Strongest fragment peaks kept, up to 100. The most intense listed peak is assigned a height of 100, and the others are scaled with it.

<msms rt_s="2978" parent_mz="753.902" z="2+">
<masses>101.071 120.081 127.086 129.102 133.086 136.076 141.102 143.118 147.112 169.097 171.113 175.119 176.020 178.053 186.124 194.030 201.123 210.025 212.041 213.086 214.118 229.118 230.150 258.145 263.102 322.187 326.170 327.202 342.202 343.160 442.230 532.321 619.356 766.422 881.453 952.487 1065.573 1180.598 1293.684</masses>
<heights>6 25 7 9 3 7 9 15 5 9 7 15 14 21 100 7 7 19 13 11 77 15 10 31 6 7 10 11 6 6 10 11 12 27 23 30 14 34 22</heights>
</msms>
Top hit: NVIDLADFSPIFR - 99%
Elemental formula: C70H107N17O20 | Cleavages seen: 10 of 12 | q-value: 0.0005 | Observed mass: 1505.789 Da
Identified fragments: [(175.119, "y1"), (322.187, "y2"), (532.321, "y4"), (619.356, "y5"), (766.422, "y6"), (881.453, "y7"), (952.487, "y8"), (1065.573, "y9"), (1180.598, "y10"), (1293.684, "y11"), (214.118, "b2"), (327.202, "b3"), (442.230, "b4"), (186.124, "a2"), (201.123, "internal-ID-28"), (229.118, "internal-ID"), (263.102, "internal-DF"), (342.202, "internal-IDL"), (120.081, "imm F")]

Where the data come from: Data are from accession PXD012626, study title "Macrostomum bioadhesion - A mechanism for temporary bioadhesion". The sample under study is from Macrostomum lignano. The sample: strain: DV1; material: adhesive footprints. Peptides were produced with trypsin as the protease. Data were collected with HCD fragmentation on Q Exactive.